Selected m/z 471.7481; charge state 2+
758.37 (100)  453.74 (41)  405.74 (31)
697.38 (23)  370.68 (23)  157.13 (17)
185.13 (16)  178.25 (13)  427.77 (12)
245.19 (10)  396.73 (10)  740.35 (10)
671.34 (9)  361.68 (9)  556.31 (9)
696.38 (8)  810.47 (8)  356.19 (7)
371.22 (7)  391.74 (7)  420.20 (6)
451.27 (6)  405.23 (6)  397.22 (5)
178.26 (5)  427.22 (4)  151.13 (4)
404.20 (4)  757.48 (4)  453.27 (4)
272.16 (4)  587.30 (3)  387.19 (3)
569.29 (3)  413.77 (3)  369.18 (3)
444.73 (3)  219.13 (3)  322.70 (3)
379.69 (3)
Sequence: ALSDSIHTV (prob. 0.99)
Mods: none
Molecular formula: C40H67N11O15
Monoisotopic mass: 941.4818 Da
Share of listed intensity explained: 51%
Bond coverage: 5 of 8
Protein: PR domain zinc finger protein 4 (PRDM4, Q9UKN5)
Position in protein: 284-292
Species: Homo sapiens
Precursor neutral mass: 941.482 Da
Order not shown by the fragments: A1-L2, S5-I6, T8-V9
Fragment annotation:
y7 758.37
y7-H2O^2+ 370.68
a2 157.13
b2 185.13
y7-H2O 740.35
y6 671.34
y5 556.31
y3 356.19
y4-H2O 451.27
y8-H2O^2+ 427.22
b8-H2O^2+ 404.20
b3 272.16
b6 587.30
b4 387.19
b6-H2O 569.29
b4-H2O 369.18
y2 219.13
y7^2+ 379.69

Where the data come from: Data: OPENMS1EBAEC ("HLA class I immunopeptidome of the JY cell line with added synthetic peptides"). Sampled organism(s): Homo sapiens. Experimental condition: strain: JY cell line. These are peptides measured without any protease digest. Fragmented by CID.